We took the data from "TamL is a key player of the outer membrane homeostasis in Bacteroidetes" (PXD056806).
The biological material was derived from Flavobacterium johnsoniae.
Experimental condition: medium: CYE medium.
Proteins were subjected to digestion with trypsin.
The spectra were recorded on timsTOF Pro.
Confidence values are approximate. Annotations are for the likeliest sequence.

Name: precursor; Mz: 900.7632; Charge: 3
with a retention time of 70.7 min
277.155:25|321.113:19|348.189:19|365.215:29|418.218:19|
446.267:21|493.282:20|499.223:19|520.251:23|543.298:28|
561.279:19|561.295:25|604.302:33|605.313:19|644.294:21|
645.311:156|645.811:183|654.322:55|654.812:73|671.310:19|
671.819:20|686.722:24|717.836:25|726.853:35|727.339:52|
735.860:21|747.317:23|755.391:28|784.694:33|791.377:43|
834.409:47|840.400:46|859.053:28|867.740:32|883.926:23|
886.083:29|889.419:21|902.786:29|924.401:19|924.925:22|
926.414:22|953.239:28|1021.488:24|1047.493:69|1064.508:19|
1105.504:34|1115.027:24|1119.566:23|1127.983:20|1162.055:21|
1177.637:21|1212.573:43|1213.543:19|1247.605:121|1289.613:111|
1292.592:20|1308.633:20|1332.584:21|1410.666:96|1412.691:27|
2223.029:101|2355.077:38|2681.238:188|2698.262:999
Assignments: 277.155 = b2, 348.189 = b3, 446.267 = y4, 543.298 = y5-H2O, 561.295 = y5, 604.302 = b5, 645.811 = y11^2+, 727.339 = y12^2+, 791.377 = y13^2+, 834.409 = y7-H2O, 1064.508 = y9-H2O, 1119.566 = b9, 1212.573 = y20^2+, 1247.605 = b10, 1410.666 = b11
Possible identities:
1. LYAQQWTEVQYPQ[Ammonia-loss]ETQYDLTGR	0.35